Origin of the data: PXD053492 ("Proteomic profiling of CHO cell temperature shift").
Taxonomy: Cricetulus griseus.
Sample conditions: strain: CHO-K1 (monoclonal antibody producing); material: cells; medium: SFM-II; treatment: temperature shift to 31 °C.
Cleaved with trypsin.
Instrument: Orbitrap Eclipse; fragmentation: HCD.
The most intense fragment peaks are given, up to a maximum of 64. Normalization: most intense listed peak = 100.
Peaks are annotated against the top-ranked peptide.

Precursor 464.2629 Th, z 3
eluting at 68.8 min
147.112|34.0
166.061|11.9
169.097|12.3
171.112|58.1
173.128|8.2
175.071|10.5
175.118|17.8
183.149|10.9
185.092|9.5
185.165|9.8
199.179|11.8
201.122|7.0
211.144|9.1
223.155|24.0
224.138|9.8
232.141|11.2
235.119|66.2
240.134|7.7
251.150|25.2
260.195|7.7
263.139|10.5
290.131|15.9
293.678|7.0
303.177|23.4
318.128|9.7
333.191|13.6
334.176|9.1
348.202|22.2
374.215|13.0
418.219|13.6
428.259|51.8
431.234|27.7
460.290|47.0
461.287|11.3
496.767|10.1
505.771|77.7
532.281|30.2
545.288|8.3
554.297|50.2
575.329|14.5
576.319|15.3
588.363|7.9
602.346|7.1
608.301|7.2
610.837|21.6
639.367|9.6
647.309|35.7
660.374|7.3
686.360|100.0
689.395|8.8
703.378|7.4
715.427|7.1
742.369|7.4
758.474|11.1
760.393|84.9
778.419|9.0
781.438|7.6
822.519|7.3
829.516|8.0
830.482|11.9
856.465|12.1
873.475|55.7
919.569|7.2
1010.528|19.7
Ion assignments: {"y1": 175.118, "y2": 232.141, "y3": 303.177, "y4": 374.215, "y5": 431.234, "y6": 532.281, "y7": 647.309, "y8": 760.393, "y9": 873.475, "y10": 1010.528, "y10++": 505.771, "y11++": 554.297, "y12++": 610.837, "y13++": 660.374, "b2": 171.112, "y10-H2O++": 496.767, "y11-H2O++": 545.288, "int LP-CO": 183.149, "int LP": 211.144, "int HI-CO": 223.155, "int PH": 235.119, "int HI": 251.150, "int LPH": 348.202, "int LPHI": 461.287}
Putative peptide: AVLPHILDTGAAGR
Assignment confidence: confident
Modified residues: none
Molecular formula: C61H103N19O18
Precursor mass error: -4.3 ppm
Share of listed intensity explained: 55%
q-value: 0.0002
Order taken from the database: none